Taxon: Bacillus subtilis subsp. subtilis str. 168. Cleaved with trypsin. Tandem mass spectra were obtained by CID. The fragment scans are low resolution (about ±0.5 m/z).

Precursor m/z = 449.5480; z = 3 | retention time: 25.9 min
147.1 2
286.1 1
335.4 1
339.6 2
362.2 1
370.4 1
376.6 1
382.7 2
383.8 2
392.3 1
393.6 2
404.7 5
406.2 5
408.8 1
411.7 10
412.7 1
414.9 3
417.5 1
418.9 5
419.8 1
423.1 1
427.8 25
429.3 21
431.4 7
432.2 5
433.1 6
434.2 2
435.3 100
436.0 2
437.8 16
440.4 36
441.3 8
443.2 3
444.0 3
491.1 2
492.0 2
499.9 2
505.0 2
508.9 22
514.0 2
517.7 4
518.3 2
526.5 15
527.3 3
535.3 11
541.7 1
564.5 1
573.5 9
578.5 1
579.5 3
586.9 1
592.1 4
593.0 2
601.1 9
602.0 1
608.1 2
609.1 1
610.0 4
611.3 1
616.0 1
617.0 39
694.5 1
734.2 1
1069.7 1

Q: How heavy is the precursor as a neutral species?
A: (m/z − 1.00728) × 3 = 1345.622 Da.

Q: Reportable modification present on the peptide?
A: Yep: carbamylation on the N-terminus.

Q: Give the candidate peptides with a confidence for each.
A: {"(carb)-ASEHAARMTAMK": "probable"}

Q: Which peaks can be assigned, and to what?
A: 147.1 y1, 404.7 y7^2+, 440.4 y8^2+, 508.9 y9^2+, 339.6 y9^3+, 573.5 y10^2+, 617.0 y11^2+, 411.7 y11^3+, 535.3 b10^2+, 601.1 b11^2+, 433.1 y4-NH3, 526.5 b10-H2O^2+, 434.2 y4-NH3 isotope

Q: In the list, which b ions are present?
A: b10 and b11.

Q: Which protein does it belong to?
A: ATP synthase gamma chain (atpG, P37810), residues 236 to 247.

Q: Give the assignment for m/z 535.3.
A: Peak m/z 535.3 -> b10^2+: the first 10 residues (ASEHAARMTA), charge 2+.